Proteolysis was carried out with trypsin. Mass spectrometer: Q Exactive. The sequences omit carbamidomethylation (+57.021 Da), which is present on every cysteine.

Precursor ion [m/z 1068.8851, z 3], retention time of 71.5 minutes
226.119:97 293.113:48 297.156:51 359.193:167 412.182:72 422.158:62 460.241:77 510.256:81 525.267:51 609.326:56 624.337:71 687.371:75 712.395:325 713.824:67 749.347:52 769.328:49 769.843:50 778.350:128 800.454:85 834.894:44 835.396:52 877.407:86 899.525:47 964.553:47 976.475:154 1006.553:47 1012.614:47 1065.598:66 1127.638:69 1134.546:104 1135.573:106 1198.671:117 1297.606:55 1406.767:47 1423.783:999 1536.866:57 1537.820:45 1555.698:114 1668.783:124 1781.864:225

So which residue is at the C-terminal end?
K, lysine.

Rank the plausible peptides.
KATEN[Deamidated]GFQVGTYEELIPQADLVINLTPDK (highly likely)

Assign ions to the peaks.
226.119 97 internal PQ
293.113 48 internal YE
297.156 51 internal PQA
359.193 167 y3
412.182 72 internal PQAD
422.158 62 internal YEE
460.241 77 y4
510.256 81 ?
525.267 51 internal PQADL
609.326 56 ?
624.337 71 internal PQADLV
687.371 75 y6
712.395 325 y13(2+)
713.824 67 b13(2+)
749.347 52 b7
769.328 49 ?
769.843 50 b14-17(2+)
778.350 128 b14(2+)
800.454 85 y7
834.894 44 b15(2+)
835.396 52 b15(2+) M+1
877.407 86 b8
899.525 47 y8
964.553 47 ?
976.475 154 b9
1006.553 47 ?
1012.614 47 y9
1065.598 66 ?
1127.638 69 y10
1134.546 104 b11
1135.573 106 ?
1198.671 117 y11
1297.606 55 b12
1406.767 47 y13-17
1423.783 999 y13
1536.866 57 y14
1537.820 45 ?
1555.698 114 b14
1668.783 124 b15
1781.864 225 b16

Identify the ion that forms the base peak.
What appears at m/z 1423.783 is y13, namely the last 13 residues (PQADLVINLTPDK), charge 1+.

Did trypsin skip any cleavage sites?
1, after K1.